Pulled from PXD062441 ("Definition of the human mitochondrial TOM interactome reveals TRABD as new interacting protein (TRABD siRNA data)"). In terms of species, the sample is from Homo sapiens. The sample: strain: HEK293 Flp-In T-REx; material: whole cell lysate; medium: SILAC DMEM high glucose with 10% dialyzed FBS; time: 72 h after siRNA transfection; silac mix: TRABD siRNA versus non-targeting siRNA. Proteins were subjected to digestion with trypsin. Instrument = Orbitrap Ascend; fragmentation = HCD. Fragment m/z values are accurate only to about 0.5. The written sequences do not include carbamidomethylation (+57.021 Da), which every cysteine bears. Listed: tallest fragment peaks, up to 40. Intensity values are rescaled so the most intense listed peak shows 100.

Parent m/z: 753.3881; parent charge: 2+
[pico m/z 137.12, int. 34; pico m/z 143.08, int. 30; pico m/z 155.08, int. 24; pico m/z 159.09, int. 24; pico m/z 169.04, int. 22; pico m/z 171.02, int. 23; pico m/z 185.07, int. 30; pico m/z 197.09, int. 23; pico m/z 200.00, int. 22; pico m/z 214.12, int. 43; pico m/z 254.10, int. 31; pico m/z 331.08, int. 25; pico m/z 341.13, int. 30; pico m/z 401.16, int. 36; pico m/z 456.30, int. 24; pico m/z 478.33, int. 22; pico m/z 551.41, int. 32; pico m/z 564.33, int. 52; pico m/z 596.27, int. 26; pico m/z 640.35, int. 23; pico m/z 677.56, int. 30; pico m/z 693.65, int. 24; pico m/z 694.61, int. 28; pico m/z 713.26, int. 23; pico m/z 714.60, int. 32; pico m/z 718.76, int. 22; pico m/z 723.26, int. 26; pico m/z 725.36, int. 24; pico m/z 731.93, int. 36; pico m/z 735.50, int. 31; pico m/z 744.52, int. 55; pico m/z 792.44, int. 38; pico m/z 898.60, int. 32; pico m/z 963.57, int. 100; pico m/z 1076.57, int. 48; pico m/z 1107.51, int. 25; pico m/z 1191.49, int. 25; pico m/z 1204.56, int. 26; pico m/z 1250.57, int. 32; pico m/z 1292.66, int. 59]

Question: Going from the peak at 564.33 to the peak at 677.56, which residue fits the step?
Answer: The gap amounts to 113.23; the matching residue is leucine or isoleucine (L/I) at residue mass 113.08.

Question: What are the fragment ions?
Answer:
155.08: y1
254.10: y2
401.16: y3
564.33: y4
677.56: y5
792.44: y6
963.57: y8
1076.57: y9
1191.49: y10
596.27: y10^2
1292.66: y11
214.12: b2
137.12: y1-H2O
197.09: b2-NH3
744.52: prec-H2O^2

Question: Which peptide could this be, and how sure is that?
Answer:
- VNTDLGNDLYFVK[+8.0142] [99%]

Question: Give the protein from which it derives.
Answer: RNA polymerase-associated protein LEO1 (LEO1, Q8WVC0), residues 365 to 377.

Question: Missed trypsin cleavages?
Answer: It has none.

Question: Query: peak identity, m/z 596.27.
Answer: The ion y10^2 accounts for m/z 596.27: the last 10 residues (DLGNDLYFVK), charge 2+.

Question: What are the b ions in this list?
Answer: b2.